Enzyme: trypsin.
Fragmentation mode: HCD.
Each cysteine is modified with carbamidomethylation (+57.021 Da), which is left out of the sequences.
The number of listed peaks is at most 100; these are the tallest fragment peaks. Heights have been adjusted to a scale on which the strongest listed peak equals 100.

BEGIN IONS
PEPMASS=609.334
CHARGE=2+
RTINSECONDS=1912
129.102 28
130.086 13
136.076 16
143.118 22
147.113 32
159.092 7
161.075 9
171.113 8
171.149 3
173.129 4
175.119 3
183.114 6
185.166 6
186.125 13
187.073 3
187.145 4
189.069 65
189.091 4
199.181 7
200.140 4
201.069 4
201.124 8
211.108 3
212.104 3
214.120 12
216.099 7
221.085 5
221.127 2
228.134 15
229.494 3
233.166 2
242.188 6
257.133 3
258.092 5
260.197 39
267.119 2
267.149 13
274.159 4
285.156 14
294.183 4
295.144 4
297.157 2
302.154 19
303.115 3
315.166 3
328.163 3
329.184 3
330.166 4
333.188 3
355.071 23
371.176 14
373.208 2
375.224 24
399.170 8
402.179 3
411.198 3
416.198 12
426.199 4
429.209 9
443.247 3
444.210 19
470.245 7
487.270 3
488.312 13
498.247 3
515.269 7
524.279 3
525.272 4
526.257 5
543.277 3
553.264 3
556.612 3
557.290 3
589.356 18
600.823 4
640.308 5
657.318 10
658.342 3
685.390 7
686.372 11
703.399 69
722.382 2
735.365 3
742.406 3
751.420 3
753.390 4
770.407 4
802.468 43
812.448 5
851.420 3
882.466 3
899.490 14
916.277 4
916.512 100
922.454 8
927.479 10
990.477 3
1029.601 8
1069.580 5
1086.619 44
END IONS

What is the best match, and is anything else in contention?
MGINVNTLDLK
How sure: confident

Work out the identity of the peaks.
129.102  y1-H2O
130.086  y1-NH3
143.118  internal GI-CO
147.113  y1
161.075  a2
171.113  internal GI
186.125  internal NV-CO
189.069  b2
200.140  internal IN-CO
214.120  internal NV
216.099  internal NT
228.134  internal IN
242.188  y2-H2O
260.197  y2
274.159  a3
285.156  internal GIN
297.157  internal VNT-H2O
302.154  b3
315.166  internal VNT
328.163  internal NVN
329.184  internal NTL
330.166  internal TLD
375.224  y3
399.170  b4-NH3
416.198  b4
429.209  internal NVNT
444.210  internal NTLD
487.270  a5
488.312  y4
515.269  b5
589.356  y5
600.823  precursor-NH3²⁺
685.390  y6-H2O
686.372  y6-NH3
703.399  y6
802.468  y7
899.490  y8-NH3
916.512  y8
1029.601  y9
1086.619  y10

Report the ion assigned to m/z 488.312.
m/z 488.312 is labelled y4, which refers to the last 4 residues (LDLK), charge 1+.

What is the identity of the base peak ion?
The ion y8 gives the peak at m/z 916.512; it corresponds to the last 8 residues (NVNTLDLK), charge 1+.

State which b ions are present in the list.
b2, b3, b4 and b5.

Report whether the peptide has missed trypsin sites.
Zero.